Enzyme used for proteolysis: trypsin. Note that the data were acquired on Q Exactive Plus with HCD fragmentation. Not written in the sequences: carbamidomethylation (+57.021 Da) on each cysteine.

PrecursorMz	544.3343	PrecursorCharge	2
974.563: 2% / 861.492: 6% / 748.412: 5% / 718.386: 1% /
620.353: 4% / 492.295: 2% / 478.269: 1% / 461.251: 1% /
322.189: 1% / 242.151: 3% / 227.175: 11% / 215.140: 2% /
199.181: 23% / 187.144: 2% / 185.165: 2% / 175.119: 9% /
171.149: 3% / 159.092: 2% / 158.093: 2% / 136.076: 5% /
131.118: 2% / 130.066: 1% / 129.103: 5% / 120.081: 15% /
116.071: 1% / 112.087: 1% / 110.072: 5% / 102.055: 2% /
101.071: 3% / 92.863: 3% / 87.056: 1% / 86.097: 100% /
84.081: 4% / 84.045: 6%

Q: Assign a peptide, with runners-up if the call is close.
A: ILIQQGLFR, 99%

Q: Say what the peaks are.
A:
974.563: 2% [y8] / 861.492: 6% [y7] / 748.412: 5% [y6] / 718.386: 1% [n/a] /
620.353: 4% [y5] / 492.295: 2% [y4] / 478.269: 1% [n/a] / 461.251: 1% [n/a] /
322.189: 1% [y2] / 242.151: 3% [int(IQ)] / 227.175: 11% [b2] / 215.140: 2% [n/a] /
199.181: 23% [a2] / 187.144: 2% [n/a] / 185.165: 2% [n/a] / 175.119: 9% [y1] /
171.149: 3% [n/a] / 159.092: 2% [n/a] / 158.093: 2% [y1-NH3] / 136.076: 5% [n/a] /
131.118: 2% [n/a] / 130.066: 1% [n/a] / 129.103: 5% [n/a] / 120.081: 15% [F immonium] /
116.071: 1% [n/a] / 112.087: 1% [R-NH3 immonium] / 110.072: 5% [n/a] / 102.055: 2% [n/a] /
101.071: 3% [Q immonium] / 92.863: 3% [n/a] / 87.056: 1% [n/a] / 86.097: 100% [L/I immonium] /
84.081: 4% [n/a] / 84.045: 6% [Q-NH3 immonium]

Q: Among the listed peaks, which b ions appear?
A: b2.

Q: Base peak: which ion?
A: The peak at m/z 86.097 comes from L/I immonium, that is, the immonium ion of leucine or isoleucine.